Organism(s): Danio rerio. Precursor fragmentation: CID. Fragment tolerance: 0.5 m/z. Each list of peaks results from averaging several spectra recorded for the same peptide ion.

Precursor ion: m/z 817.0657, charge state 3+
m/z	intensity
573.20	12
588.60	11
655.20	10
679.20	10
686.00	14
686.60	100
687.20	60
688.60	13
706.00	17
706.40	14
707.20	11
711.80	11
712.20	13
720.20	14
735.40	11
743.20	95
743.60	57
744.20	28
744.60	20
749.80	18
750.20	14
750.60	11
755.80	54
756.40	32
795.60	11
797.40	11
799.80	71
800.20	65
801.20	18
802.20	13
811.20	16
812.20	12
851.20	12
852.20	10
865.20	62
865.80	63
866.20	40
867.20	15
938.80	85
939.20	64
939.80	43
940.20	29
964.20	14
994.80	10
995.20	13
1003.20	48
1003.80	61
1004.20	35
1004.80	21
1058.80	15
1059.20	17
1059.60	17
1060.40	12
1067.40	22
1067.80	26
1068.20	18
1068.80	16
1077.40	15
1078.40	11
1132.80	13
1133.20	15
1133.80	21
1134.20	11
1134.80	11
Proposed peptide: LAMQEFMILPVGAQNFHEAM[Oxidation]R (90%)
Modified residues: oxidation on M20 | Chemical formula: C108H169N29O30S3 | Order not shown by the fragments: L1-A2, P10-R21
Peaks accounted for: 573.20: b5, 687.20: y12²⁺, 720.20: b6, 743.20: y13²⁺, 755.80: y19³⁺, 799.80: y14²⁺, 811.20: p-H2O³⁺, 865.80: y15²⁺, 938.80: y16²⁺, 1003.80: y17²⁺, 1067.80: y18²⁺, 1077.40: b9, 1078.40: b9 isotope, 1133.20: y19²⁺